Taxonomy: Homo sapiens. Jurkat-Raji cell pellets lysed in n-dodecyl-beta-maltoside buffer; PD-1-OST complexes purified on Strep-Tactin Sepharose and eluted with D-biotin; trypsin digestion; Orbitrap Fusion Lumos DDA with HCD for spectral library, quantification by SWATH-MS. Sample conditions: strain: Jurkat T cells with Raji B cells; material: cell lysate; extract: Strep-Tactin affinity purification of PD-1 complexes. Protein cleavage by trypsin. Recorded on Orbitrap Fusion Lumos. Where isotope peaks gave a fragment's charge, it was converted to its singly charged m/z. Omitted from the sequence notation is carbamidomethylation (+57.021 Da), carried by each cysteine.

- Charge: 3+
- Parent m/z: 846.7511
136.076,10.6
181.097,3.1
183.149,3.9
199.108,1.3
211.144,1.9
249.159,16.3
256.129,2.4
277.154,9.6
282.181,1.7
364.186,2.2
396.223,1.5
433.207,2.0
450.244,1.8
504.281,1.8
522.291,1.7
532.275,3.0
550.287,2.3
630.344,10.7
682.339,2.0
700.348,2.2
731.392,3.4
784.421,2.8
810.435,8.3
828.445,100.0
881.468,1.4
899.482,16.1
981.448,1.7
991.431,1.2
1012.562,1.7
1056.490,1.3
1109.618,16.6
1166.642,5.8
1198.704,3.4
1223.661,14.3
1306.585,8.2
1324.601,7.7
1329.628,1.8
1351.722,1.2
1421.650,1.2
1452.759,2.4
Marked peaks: -
Interpretation: no confident match
Measured neutral mass: 2537.231 Da